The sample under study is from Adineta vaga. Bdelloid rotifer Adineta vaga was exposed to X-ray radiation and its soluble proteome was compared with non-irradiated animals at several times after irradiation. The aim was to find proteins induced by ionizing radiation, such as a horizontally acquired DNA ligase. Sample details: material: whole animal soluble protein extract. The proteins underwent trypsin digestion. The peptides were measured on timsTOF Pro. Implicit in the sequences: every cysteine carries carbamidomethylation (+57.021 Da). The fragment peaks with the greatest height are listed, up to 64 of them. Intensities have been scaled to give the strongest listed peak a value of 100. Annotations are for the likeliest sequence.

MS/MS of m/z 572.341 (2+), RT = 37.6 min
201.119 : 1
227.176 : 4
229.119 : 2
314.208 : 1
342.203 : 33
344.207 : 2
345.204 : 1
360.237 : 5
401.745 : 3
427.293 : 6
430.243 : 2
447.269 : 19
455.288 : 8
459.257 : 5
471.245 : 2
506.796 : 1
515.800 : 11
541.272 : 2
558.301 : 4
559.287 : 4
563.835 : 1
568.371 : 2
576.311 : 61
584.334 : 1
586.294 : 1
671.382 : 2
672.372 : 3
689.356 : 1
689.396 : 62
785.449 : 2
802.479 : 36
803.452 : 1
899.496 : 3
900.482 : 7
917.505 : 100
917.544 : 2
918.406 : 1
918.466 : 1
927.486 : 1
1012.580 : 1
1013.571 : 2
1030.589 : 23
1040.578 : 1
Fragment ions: -
Potential peptides: no reliable match
Measured neutral mass: 1142.667 Da